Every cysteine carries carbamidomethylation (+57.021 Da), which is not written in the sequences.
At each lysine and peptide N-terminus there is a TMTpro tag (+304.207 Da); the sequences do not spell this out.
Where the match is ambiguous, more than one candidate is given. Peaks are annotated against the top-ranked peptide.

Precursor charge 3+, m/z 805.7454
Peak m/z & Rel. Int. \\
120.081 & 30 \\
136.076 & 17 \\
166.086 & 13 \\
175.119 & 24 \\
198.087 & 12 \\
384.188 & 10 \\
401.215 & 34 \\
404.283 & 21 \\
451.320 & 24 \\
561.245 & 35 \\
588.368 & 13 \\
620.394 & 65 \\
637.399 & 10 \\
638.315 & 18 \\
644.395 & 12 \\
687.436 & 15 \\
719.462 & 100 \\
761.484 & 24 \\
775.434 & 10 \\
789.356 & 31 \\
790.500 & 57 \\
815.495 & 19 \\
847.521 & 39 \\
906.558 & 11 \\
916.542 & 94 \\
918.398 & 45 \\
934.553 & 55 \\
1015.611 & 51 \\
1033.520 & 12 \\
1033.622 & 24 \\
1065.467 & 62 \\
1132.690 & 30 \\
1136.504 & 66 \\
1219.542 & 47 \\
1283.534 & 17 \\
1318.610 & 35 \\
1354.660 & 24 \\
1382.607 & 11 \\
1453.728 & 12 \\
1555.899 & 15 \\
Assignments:
Imm-F 120.081
y1 175.119
y3-NH3 384.188
y3 401.215
y4 561.245
b3 620.394
b4 719.462
y6 789.356
b5 790.500
b6 847.521
a7 906.558
b7-H2O 916.542
y7 918.398
b7 934.553
b8-H2O 1015.611
b8 1033.622
y8 1065.467
b9 1132.690
y9 1136.504
y10-CH4SO 1219.542
y10 1283.534
y11-CH4SO 1318.610
y11 1382.607
Candidate: TTLVAGSVVM[+15.9949]AFEEVCPER
Probability: 0.99
Modified residues: oxidation on M10 | Molecular formula: C98[13C]7H172N24[15N]2O34S2 | Calculated monoisotopic mass: 2414.2146 Da | Precursor neutral mass: 2414.214 Da

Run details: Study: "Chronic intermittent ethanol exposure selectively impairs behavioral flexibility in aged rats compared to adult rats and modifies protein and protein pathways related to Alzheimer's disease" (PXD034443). The sample comes from Rattus norvegicus. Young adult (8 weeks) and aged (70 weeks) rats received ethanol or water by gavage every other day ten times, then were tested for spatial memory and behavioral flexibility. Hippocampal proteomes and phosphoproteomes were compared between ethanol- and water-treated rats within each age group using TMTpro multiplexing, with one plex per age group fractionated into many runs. Conditions of this sample: material: hippocampus; time: aged (70 weeks old at start); tmt mix: ethanol gavage and water gavage rats; fraction: 1. Digested with trypsin. The measurements were made on Q Exactive HF.